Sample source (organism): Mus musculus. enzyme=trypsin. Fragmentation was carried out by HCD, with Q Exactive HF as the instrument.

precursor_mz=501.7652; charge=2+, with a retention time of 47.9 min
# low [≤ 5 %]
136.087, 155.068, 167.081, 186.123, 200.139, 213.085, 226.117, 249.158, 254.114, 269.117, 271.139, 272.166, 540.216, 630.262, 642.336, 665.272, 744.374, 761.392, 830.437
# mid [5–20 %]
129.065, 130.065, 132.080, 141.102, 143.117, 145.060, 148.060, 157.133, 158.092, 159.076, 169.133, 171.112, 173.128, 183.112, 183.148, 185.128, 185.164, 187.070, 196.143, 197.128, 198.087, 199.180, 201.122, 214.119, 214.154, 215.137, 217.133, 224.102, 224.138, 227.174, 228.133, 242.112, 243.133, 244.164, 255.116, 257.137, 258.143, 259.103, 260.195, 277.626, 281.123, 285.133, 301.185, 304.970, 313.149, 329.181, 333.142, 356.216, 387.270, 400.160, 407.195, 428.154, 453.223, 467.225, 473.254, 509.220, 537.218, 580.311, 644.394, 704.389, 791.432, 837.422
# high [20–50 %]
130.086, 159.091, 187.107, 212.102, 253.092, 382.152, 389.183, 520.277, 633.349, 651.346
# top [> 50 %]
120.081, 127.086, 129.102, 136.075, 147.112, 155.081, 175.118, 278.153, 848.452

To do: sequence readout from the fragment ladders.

Since the precursor at m/z 501.7652 has charge 2+, its neutral mass is 1001.516 Da.

y ions: C-terminus first, starting mass water plus a proton (19.018):
y1 147.112: +128.094 = K
y2 278.153: +131.041 = M
y3 407.195: +129.042 = E
y4 520.277: +113.082 = L/I
y6 704.389: +184.112 = a gap that could be A + L/I
y7 791.432: +87.043 = S
y8 848.452: +57.020 = G
Remainder from the last y ion to MH+: 154.07 = a gap that could be G + P

The b series is read from the N-terminus and starts from a proton (1.007):
b2 155.081: +154.074 = a gap that could be G + P
b3 212.102: +57.021 = G

Together the steps give [154.074]GS[184.112]LEMK, with each open stretch written as its mass. L stands for leucine or isoleucine, which have the same mass.

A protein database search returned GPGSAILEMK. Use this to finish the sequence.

154.074 = GP (calculated 154.074)
184.112 = AI (calculated 184.121)
Total: 1001.522 Da calculated, 1001.516 Da from the precursor.

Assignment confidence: 99%
Peak assignments: 127.086 (a2) | 129.102 (y1-H2O) | 130.086 (y1-NH3) | 147.112 (y1) | 155.081 (b2) | 212.102 (b3) | 224.102 (int PGS-H2O) | 242.112 (int PGS) | 278.153 (y2) | 281.123 (b4-H2O) | 313.149 (int PGSA) | 329.181 (int GSAI) | 356.216 (int ILE) | 389.183 (y3-H2O) | 407.195 (y3) | 473.254 (y9 2+) | 520.277 (y4) | 704.389 (y6) | 791.432 (y7) | 830.437 (y8-H2O) | 848.452 (y8)